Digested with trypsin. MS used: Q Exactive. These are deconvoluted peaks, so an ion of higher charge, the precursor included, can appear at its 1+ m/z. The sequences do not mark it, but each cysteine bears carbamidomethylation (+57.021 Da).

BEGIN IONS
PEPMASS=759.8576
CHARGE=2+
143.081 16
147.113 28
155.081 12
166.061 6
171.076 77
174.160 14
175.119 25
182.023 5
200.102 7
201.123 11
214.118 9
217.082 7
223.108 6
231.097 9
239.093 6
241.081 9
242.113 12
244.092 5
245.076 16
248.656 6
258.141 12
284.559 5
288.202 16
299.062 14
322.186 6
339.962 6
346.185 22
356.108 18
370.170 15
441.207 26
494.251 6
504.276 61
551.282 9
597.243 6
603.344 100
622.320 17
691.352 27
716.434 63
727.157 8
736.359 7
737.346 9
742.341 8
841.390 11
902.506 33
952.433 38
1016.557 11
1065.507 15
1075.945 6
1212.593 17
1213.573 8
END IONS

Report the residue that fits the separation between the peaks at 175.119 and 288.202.
The residue mass of leucine or isoleucine (L/I) is 113.084, which matches the gap of 113.083.

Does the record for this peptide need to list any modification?
Modifications to report: none.

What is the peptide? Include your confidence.
EEDENWIVSEIR (0.99)

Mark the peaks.
175.119 y1, 231.097 a2, 241.081 b2-H2O, 288.202 y2, 356.108 b3-H2O, 504.276 y4, 603.344 y5, 716.434 y6, 902.506 y7, 1016.557 y8

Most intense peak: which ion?
mz=603.344; ion=y5; description=the last 5 residues (VSEIR), charge 1+

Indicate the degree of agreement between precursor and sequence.
Using the theoretical m/z of 759.8572, one obtains an error of +0.6 ppm.